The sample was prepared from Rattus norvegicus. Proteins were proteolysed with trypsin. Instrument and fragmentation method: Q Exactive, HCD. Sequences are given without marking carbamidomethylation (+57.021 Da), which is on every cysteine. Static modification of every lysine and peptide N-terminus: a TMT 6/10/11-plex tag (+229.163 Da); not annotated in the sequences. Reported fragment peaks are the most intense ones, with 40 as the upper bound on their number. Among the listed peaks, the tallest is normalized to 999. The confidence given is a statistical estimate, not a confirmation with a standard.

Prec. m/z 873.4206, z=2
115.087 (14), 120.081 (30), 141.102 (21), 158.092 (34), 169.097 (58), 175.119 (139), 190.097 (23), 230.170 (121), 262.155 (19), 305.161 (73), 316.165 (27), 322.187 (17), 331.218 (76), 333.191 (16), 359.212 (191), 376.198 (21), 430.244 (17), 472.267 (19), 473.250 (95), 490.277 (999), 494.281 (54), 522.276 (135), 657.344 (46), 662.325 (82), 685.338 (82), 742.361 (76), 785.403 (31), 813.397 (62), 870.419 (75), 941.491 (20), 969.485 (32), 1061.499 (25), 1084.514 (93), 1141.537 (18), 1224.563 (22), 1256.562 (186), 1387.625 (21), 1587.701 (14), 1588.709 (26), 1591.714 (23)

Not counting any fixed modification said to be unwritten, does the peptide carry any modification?
Nope.

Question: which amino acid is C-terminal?
It is arginine (R).

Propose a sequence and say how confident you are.
EYYGAGVDGDPAFR
Probability: 0.99

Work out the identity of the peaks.
ion	m/z
y1	175.119
y2	322.187
y4	490.277
y6	662.325
y11	1061.499
y12	1224.563
y13	1387.625
b1	359.212
b2	522.276
b3	685.338
b4	742.361
b5	813.397
b6	870.419
b7	969.485
b8	1084.514
b9	1141.537
b10	1256.562
y1-NH3	158.092
y2-NH3	305.161
y3-NH3	376.198
y4-H2O	472.267
y4-NH3	473.250
a1	331.218
a2	494.281
a3	657.344
a5	785.403
a7	941.491
int(PA-CO)	141.102
int(PA)	169.097
int(PAF)	316.165
imm F	120.081
whole tag	230.170

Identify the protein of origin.
Peptidoglycan recognition protein 2 (Pglyrp2, M0R485), residues 274 to 287; it is shared, with other genes numbering 2.

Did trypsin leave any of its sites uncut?
No, none.

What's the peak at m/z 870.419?
At m/z 870.419 the ion is b6, which denotes the first 6 residues (EYYGAG), charge 1+.

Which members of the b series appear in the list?
b1, b2, b3, b4, b5, b6, b7, b8, b9 and b10.